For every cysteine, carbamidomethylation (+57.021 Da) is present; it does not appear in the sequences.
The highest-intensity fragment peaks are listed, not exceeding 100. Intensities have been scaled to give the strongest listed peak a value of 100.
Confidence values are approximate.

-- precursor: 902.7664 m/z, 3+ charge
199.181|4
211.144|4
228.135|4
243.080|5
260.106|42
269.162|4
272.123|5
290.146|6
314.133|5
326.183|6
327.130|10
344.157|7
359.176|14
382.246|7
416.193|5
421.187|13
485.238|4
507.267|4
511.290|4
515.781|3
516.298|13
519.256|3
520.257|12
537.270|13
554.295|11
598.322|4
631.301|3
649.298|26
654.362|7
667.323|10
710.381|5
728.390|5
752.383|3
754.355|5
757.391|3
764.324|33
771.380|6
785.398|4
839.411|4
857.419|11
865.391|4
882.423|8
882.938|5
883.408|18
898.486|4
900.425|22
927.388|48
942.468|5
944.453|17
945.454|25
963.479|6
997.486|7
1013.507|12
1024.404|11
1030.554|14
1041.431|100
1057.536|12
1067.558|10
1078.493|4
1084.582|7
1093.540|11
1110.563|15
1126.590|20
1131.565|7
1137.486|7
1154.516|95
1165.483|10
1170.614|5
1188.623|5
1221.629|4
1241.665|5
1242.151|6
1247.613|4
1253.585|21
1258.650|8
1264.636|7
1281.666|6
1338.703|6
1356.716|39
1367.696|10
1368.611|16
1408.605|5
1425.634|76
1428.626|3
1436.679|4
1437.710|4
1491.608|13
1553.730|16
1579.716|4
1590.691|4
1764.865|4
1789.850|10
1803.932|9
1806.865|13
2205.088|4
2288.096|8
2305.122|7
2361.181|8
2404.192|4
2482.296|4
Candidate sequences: not identified

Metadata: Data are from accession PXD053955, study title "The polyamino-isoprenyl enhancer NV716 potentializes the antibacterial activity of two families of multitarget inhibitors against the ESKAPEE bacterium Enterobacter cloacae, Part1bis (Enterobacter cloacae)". Species of origin: Enterobacter cloacae. Recorded for this sample: strain: ATCC 23355; material: cell lysate; extract: streptavidin enrichment of click-labelled proteins. The protease used was trypsin. What were the spectra measured on? Q Exactive Plus. Processing: isotope clusters collapsed and converted to charge 1; other peaks left as measured.